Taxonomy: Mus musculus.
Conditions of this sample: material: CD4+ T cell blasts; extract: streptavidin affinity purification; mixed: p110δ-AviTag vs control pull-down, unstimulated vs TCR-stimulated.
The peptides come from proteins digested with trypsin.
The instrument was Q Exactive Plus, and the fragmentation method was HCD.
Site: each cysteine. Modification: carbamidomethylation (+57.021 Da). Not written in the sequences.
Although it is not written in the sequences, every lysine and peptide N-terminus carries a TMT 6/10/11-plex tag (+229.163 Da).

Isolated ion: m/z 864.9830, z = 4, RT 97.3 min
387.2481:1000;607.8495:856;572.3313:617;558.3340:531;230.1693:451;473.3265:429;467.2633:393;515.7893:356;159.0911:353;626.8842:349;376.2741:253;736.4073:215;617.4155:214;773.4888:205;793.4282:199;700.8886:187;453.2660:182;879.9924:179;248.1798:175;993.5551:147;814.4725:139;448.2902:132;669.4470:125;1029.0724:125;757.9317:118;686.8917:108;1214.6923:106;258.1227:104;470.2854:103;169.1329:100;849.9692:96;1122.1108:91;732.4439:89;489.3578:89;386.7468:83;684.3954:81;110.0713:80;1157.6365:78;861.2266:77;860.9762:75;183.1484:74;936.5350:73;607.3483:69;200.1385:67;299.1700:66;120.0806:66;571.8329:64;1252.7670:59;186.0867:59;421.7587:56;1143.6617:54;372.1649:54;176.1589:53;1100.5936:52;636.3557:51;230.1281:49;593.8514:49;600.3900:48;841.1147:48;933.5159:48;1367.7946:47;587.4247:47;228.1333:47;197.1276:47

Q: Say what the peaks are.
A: y(1) = 376.2741, y(2) = 489.3578, y(3) = 617.4155, y(4) = 732.4439, y(6) = 1252.7670, y(6)++ = 626.8842, y(7) = 1367.7946, y(7)++ = 684.3954, y(8)++ = 757.9317, y(9)++ = 814.4725, y(10)++ = 879.9924, y(11)++ = 936.5350, y(12)++ = 993.5551, y(13)++ = 1029.0724, y(14)++ = 1122.1108, y(15)++ = 1157.6365, b(1) = 587.4247, b(3) = 773.4888, b(3)++ = 387.2481, b(4) = 933.5159, b(4)++ = 467.2633, b(5)++ = 515.7893, b(6) = 1143.6617, b(6)++ = 572.3313, b(7) = 1214.6923, b(7)++ = 607.8495, b(8)++ = 700.8886, b(9)++ = 736.4073, b(10)++ = 793.4282, b(11)++ = 849.9692, y(3)-NH3 = 600.3900, int AN = 186.0867, int NL-CO = 200.1385, int NL = 228.1333, int AW-CO = 230.1281, int AW = 258.1227, int ANL = 299.1700, int WAN = 372.1649, int DYK = 636.3557, imm. F = 120.0806, imm. W = 159.0911, intact tag = 230.1693

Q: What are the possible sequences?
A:
  KADCPIAWANLMLFDYKDQLK | very strong, 99%

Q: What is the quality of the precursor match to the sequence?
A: The calculated m/z is 864.9853, so the error is -2.7 ppm.

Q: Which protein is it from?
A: Phosphatidylinositol 4,5-bisphosphate 3-kinase catalytic subunit delta isoform (Pik3cd, O35904), residues 413 to 433; it is shared, with other genes numbering 1.

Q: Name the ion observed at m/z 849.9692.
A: The ion b(11)++ gives the peak at m/z 849.9692; it corresponds to the first 11 residues (KADCPIAWANL), charge 2+.

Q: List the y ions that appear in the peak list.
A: y1, y2, y3, y4, y6, y7, y8, y9, y10, y11, y12, y13, y14 and y15.